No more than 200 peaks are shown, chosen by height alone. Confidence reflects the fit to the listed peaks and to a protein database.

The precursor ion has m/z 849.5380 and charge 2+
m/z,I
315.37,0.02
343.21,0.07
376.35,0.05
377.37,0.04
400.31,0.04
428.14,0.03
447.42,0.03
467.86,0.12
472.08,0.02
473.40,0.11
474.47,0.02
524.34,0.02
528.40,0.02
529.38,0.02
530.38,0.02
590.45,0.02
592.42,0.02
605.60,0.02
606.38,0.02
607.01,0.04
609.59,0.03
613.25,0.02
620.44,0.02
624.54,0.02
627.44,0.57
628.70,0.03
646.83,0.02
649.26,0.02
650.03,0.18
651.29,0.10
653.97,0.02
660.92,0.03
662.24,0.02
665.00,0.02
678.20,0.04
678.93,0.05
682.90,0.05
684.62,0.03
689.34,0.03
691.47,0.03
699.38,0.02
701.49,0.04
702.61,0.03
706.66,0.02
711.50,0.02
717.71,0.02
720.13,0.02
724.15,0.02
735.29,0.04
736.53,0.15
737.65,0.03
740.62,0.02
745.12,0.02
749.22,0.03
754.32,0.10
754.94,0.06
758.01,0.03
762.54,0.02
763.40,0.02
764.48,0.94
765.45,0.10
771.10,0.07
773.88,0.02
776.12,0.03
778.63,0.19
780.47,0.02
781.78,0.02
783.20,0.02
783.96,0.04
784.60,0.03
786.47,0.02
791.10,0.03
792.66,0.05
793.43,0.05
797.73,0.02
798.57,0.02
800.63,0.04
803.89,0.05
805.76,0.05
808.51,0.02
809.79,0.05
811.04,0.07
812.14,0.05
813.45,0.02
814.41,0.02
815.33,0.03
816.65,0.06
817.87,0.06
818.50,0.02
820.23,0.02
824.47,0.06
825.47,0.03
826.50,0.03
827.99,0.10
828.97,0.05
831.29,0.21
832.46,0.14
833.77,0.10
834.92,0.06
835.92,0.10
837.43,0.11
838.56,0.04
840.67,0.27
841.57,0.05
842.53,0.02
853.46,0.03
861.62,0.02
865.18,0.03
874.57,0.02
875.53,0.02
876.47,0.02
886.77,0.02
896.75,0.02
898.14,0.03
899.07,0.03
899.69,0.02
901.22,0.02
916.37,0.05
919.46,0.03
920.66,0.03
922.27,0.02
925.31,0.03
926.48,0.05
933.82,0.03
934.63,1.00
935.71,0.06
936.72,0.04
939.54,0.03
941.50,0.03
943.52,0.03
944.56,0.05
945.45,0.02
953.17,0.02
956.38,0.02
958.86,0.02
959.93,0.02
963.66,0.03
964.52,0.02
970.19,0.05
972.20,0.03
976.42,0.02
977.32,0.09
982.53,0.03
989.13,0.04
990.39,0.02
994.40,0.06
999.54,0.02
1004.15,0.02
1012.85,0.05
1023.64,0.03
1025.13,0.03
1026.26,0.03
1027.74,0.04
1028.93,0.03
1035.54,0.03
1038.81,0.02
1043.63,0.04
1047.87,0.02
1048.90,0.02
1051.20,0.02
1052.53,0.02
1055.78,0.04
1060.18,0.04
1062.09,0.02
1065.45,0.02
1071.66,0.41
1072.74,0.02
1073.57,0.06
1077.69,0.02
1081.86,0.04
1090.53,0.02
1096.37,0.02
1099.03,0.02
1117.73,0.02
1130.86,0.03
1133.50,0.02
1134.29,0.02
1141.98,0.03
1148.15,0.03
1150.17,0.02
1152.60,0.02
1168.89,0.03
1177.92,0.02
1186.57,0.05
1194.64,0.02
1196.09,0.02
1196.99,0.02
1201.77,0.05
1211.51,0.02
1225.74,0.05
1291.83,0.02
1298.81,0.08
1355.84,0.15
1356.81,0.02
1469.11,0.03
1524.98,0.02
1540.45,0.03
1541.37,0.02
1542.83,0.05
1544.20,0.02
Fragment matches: y7 = 934.63 | b6 = 764.48 | y4 = 627.44 | b9 = 1071.66 | parent-H2O++ = 840.67 | y11++ = 650.03 | y12 = 1355.84 | a6 = 736.53 | y7++ = 467.86 | y6 = 837.43 | y2 = 473.40 | b5 = 651.29 | b6 13C = 765.45 | y11 = 1298.81 | b1 = 343.21 | y7 13C = 935.71 | b11 = 1225.74 | y10 = 1201.77 | y1 = 376.35 | y6 13C = 838.56 | b2 = 400.31 | b7 = 861.62 | b9 13C = 1072.74 | y12 13C = 1356.81 | y3 = 530.38 | y2 13C = 474.47
Interpretation: [+229.1629]-LGPPGLPPLPGPK[+229.1629]
Assignment confidence: secure, 99%
Modified residues: a TMT 6/10/11-plex tag on the N-terminus and a TMT 6/10/11-plex tag on K13
Molecular formula: C76[13C]8H138N16[15N]2O18
Calculated monoisotopic mass: 1697.0646 Da
Mass error: -1.8 ppm
Explained intensity: 44%
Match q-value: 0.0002
Protein match: Isoform 5 of Splicing factor 1 (SF1, Q15637-5)
Protein positions: 13-25
Taxon: Homo sapiens
Measured neutral mass: 1697.061 Da
Residues whose order the peaks leave open: P4-G5, P8-L9

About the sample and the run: The specimen is from Homo sapiens. Enzymatic digestion was performed using trypsin. Setup: Orbitrap Fusion Lumos, CID. Expect fragment mass errors of up to 0.5 m/z.